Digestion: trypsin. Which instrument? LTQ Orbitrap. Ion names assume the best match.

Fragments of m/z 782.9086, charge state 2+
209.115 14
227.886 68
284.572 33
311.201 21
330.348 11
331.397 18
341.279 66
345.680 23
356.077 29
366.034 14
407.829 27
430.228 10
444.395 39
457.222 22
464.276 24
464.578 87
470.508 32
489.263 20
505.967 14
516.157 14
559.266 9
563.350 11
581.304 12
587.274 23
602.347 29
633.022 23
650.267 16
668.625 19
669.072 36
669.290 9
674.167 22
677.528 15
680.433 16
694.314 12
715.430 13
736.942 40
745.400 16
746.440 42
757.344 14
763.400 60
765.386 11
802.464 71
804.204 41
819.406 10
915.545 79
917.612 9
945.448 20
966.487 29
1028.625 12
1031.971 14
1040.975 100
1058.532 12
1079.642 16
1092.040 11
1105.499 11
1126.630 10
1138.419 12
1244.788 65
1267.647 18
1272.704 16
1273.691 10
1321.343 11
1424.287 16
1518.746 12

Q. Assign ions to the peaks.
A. 915.545: y8; 802.464: y7; 602.347: y5; 945.448: b8-H2O; 489.263: y4; 1272.704: y11; 650.267: b5; 715.430: y6; 1058.532: b9-H2O; 1028.625: y9

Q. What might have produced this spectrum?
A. YEDQ(deam)IISIINDLK
Confidence: 95%

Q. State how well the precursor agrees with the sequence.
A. Since the calculated m/z is 782.9089, the error works out to -0.4 ppm.

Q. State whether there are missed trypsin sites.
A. Missed sites: 0.